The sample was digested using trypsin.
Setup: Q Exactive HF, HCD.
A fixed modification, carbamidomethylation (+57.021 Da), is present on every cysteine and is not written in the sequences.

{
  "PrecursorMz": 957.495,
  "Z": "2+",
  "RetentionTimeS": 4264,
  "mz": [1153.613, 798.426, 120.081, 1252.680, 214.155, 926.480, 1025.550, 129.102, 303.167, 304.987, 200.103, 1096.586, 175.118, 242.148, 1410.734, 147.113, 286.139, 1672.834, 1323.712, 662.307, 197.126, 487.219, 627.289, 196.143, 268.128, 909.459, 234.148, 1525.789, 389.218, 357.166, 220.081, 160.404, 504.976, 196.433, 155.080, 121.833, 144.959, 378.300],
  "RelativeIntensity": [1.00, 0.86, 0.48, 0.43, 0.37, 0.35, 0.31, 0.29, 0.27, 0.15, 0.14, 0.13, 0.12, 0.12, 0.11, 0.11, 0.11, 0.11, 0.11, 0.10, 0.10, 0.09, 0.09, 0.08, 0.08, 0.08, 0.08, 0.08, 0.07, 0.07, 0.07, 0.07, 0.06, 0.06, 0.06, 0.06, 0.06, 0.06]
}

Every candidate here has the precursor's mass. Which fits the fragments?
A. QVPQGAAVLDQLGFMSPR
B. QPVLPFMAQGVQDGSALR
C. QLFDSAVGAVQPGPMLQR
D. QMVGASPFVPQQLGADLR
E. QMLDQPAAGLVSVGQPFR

The peptide is QLFDSAVGAVQPGPMLQR (C). Matching the b and y ions to the spectrum gives 1 for A, 1 for B, 14 for C, 1 for D and 1 for E.

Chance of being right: 99%
Ion assignments: y1 175.118, y7 798.426, y8 926.480, y9 1025.550, y10 1096.586, y11 1153.613, y12 1252.680, y13 1323.712, y14 1410.734, y15 1525.789, y16 1672.834, b2 242.148, b3 389.218, b6 662.307, y8-NH3 909.459, b4-NH3 487.219, a2 214.155, internal PG 155.080, imm(F) 120.081